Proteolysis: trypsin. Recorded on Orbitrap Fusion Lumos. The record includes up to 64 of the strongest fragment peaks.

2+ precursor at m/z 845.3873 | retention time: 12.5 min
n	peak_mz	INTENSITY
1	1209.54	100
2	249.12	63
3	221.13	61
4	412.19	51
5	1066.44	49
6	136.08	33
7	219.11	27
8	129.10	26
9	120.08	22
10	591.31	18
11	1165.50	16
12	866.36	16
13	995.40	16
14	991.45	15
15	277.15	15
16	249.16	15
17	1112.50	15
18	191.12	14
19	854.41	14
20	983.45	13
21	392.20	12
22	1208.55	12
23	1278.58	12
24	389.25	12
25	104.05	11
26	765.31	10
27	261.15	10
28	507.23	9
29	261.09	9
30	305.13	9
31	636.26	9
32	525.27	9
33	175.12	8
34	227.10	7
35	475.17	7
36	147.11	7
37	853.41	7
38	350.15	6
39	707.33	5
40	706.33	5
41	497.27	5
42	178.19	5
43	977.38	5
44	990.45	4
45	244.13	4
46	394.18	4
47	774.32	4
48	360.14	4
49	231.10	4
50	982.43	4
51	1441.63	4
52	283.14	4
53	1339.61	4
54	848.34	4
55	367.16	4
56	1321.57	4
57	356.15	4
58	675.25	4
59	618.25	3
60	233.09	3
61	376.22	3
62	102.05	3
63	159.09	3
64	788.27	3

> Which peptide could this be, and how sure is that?
TFYLVAETEEDMNK
Certainty: 99%

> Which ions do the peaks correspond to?
249.12 b2, 221.13 a2, 412.19 b3, 1066.44 y9, 136.08 imm Y, 129.10 y1-H2O, 120.08 imm F, 1165.50 y10, 866.36 y7, 995.40 y8, 277.15 int(YL), 249.16 int(YL-CO), 392.20 y3, 1278.58 y11, 104.05 imm M, 765.31 y6, 261.15 y2, 507.23 y4, 636.26 y5, 525.27 b4, 475.17 int(TEED), 147.11 y1, 497.27 a4, 977.38 y8-H2O, 244.13 y2-NH3, 394.18 b3-H2O, 360.14 int(ETE), 231.10 int(ET), 848.34 y7-H2O, 618.25 y5-H2O, 376.22 int(YLV), 102.05 imm E